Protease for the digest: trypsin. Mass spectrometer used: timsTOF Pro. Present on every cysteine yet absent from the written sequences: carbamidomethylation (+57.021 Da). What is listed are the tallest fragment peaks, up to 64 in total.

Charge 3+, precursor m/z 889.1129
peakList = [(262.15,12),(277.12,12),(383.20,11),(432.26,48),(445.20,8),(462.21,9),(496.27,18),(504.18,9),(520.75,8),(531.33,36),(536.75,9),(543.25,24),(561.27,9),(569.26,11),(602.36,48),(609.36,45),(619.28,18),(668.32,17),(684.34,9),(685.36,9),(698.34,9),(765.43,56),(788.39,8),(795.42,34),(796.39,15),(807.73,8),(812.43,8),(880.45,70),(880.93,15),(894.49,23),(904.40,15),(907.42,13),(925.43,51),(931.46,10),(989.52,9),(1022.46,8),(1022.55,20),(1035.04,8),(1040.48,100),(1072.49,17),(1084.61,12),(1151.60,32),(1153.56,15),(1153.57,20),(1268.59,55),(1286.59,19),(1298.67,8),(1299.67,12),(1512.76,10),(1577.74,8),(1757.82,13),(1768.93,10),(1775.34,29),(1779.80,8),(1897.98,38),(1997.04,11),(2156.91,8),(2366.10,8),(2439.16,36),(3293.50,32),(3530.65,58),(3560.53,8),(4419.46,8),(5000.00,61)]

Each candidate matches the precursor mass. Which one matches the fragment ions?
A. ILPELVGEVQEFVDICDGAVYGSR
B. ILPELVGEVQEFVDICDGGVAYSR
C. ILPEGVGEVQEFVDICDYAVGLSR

Best fit: C
b and y ion matches: 2 for A, 2 for B and 19 for C.

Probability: 99%
Labelled peaks: 262.15 -> y2 | 277.12 -> internal-EF | 432.26 -> y4 | 504.18 -> internal-DICD | 520.75 -> y9++ | 531.33 -> y5 | 569.26 -> internal-PEGVGE | 602.36 -> y6 | 609.36 -> b6 | 684.34 -> y12++ | 765.43 -> y7 | 795.42 -> b8 | 880.45 -> y8 | 894.49 -> b9 | 1022.55 -> b10 | 1040.48 -> y9 | 1151.60 -> b11 | 1153.57 -> y10 | 1268.59 -> y11 | 1298.67 -> b12 | 1299.67 -> b12 13C | 1512.76 -> b14 | 2439.16 -> y22